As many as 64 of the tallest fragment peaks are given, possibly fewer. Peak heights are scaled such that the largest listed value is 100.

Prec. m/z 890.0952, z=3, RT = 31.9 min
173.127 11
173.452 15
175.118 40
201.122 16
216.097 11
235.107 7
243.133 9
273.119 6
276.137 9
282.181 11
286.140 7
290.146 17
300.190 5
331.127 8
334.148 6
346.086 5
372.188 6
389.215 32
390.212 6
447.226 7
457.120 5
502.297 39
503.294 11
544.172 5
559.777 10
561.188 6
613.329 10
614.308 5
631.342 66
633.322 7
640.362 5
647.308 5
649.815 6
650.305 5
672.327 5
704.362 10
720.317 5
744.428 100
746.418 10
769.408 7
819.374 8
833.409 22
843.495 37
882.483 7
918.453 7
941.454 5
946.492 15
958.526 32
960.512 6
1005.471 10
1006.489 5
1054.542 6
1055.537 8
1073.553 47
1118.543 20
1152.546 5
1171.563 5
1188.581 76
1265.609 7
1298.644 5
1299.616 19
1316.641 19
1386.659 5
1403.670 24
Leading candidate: ISVM(ox)KEELGDFSQDDDVIEIVDR
Probability: 99%
Elemental formula: C113H182N28O44S | Calculated mass: 2667.2585 Da | Intensity explained: 85% | Protein: Lon protease (lon, Q8RHK0) | Location: 228-250 | Precursor neutral mass: 2667.264 Da
Peak labels:
m/z 175.118: y1
m/z 290.146: y2
m/z 389.215: y3
m/z 502.297: y4
m/z 631.342: y5
m/z 744.428: y6
m/z 843.495: y7
m/z 958.526: y8
m/z 1073.553: y9
m/z 1188.581: y10
m/z 1316.641: y11
m/z 1403.670: y12
m/z 918.453: y16 2+
m/z 201.122: b2
m/z 300.190: b3
m/z 447.226: b4
m/z 704.362: b6
m/z 833.409: b7
m/z 946.492: b8
m/z 1118.543: b10
m/z 559.777: b10 2+
m/z 1265.609: b11
m/z 273.119: y2-NH3
m/z 372.188: y3-NH3
m/z 613.329: y5-H2O
m/z 614.308: y5-NH3
m/z 1055.537: y9-H2O
m/z 1171.563: y10-NH3
m/z 1298.644: y11-H2O
m/z 1299.616: y11-NH3
m/z 649.815: y11-H2O 2+
m/z 650.305: y11-NH3 2+
m/z 1386.659: y12-NH3
m/z 282.181: b3-H2O
m/z 769.408: b7-CH4SO
m/z 1054.542: b10-CH4SO
m/z 173.127: a2
m/z 216.097: int SQ
m/z 235.107: int FS
m/z 243.133: int EL
m/z 276.137: int M(ox)K
m/z 286.140: int LGD
m/z 331.127: int SQD
m/z 346.086: int DDD

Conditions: The biological source of the sample is Fusobacterium nucleatum subsp. nucleatum ATCC 23726. Conditions of this sample: strain: ATCC 23726. The sample was digested using trypsin. How were the spectra acquired? On Orbitrap Fusion, using HCD.